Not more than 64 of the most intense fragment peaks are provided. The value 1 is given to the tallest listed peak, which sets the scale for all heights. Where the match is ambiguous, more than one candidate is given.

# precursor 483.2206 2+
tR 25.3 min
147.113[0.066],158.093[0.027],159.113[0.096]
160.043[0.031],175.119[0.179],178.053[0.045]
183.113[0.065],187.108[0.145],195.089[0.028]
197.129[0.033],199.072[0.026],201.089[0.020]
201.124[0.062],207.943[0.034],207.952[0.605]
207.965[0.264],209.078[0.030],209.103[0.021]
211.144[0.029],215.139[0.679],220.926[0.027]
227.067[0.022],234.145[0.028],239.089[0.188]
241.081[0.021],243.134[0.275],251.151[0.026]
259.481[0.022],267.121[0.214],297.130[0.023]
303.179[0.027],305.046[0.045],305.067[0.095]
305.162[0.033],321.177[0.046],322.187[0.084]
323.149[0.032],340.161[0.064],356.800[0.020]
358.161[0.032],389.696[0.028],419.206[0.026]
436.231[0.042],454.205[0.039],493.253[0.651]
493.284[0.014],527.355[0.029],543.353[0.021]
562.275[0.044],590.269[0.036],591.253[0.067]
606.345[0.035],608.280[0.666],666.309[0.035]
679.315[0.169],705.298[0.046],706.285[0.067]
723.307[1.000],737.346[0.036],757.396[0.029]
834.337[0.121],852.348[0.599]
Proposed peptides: {"IEDN(+0.98)GNFR": "99%"}
Modifications: deamidation on N4; Chemical formula: C40H60N12O16; Calculated monoisotopic mass: 964.4250 Da; Precursor mass error: +1.7 ppm; Matched intensity: 60%; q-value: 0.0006; Observed mass: 964.427 Da; Order taken from the database: none
Peaks accounted for: y1-NH3 158.09 | y1 175.12 | a2 215.14 | b2 243.13 | y2-NH3 305.16 | y2 322.19 | b3 358.16 | y3-NH3 419.21 | y3 436.23 | y4 493.25 | y5-NH3 591.25 | y5 608.28 | y6-H2O 705.30 | y6-NH3 706.29 | y6 723.31 | y7-H2O 834.34 | y7 852.35

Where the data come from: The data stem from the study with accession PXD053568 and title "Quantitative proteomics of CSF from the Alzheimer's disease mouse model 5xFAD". The specimen is from Mus musculus. Sample details: material: cerebrospinal fluid. The protein sample was treated with trypsin for digestion. Run on Q Exactive HF, fragmented with HCD.